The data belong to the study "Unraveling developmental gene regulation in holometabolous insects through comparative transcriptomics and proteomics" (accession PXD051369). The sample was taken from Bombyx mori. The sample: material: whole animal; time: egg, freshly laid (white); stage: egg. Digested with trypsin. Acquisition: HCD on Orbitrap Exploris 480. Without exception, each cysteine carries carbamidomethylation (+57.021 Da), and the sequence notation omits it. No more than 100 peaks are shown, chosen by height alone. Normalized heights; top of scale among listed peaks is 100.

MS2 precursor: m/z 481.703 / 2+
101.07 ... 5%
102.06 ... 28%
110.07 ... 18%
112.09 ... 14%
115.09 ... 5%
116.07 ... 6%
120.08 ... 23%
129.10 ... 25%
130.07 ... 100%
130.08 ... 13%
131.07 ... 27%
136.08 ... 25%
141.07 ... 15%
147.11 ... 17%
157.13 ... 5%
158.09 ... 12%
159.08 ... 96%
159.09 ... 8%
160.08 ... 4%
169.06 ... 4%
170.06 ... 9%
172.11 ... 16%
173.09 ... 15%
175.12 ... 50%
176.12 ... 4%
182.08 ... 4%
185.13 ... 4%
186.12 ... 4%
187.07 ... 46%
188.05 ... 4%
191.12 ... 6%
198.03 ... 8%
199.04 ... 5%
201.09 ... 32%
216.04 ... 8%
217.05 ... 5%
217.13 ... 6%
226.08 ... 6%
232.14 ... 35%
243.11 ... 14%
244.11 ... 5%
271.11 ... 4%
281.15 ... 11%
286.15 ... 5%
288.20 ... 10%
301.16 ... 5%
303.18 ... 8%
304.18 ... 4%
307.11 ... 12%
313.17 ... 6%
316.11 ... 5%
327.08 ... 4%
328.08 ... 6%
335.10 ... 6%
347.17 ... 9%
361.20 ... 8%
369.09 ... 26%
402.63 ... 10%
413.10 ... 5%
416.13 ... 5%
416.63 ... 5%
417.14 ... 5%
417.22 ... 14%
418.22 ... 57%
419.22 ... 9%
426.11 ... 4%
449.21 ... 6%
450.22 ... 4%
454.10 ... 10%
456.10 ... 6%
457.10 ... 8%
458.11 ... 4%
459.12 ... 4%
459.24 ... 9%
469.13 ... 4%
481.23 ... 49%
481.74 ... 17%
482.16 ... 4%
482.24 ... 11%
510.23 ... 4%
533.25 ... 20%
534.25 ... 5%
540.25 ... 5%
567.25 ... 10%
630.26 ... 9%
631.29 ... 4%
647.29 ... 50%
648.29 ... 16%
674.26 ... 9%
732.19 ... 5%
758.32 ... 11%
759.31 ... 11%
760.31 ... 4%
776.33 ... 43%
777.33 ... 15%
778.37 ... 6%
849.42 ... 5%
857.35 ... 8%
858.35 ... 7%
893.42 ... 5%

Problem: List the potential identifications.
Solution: DAENDGWR
Chance of being right: 0.99
Competing matches: none in contention

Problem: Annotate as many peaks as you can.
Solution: imm E = 102.06 | imm R-NH3 = 112.09 | y1-NH3 = 158.09 | a2 = 159.08 | imm W = 159.09 | a2 M+1 = 160.08 | b2-H2O = 169.06 | y1 = 175.12 | y1 M+1 = 176.12 | b2 = 187.07 | b3 = 316.11 | y2 = 361.20 | y3 = 418.22 | y3 M+1 = 419.22 | y4 = 533.25 | y4 M+1 = 534.25 | y5-NH3 = 630.26 | y5 = 647.29 | y5 M+1 = 648.29 | y6-H2O = 758.32 | y6-NH3 = 759.31 | y6-NH3 M+1 = 760.31 | y6 = 776.33 | y6 M+1 = 777.33

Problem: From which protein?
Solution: Uncharacterized protein (A0A8R2M9B7), residues 58 to 65 (shared; other genes: 1).

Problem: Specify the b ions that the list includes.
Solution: b2 and b3.